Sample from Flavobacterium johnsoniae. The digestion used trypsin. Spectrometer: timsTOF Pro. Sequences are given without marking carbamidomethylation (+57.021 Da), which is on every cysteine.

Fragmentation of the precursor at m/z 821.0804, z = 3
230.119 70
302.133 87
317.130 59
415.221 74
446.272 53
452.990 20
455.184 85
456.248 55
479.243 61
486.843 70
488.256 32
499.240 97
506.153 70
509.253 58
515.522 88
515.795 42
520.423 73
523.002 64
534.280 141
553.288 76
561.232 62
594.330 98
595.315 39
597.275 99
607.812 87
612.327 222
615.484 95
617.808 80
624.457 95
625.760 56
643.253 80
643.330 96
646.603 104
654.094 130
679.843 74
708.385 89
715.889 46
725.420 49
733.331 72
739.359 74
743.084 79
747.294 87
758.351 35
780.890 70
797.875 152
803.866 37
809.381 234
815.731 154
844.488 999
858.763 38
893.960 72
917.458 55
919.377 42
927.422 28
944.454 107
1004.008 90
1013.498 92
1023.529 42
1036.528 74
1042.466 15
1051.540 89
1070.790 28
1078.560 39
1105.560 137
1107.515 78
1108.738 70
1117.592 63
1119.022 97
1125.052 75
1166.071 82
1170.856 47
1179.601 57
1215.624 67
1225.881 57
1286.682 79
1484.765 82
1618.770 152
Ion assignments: {"y8": 844.488, "y10": 1105.560, "y10++": 553.288, "y14++": 739.359, "b4": 456.248, "b6": 612.327, "b7": 725.420, "y13-H2O++": 679.843, "y22-NH3++": 1166.071, "b6-H2O": 594.330, "b6-NH3": 595.315, "b7-NH3": 708.385}
Sequences that fit:
* LIDNGVLCVTEAANM(ox)PSTLDAIK | 90%
Modified residues: oxidation on M15
Chemical formula: C104H177N27O37S2
Monoisotopic mass: 2460.2240 Da
Error: -1.9 ppm
Cleavages seen: 6 of 22
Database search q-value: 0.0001
Measured neutral mass: 2460.219 Da
Order not fixed by the main ion series: L1-N4, G5-V6, C8-V9, T10-A13, N14-M15, P16-K23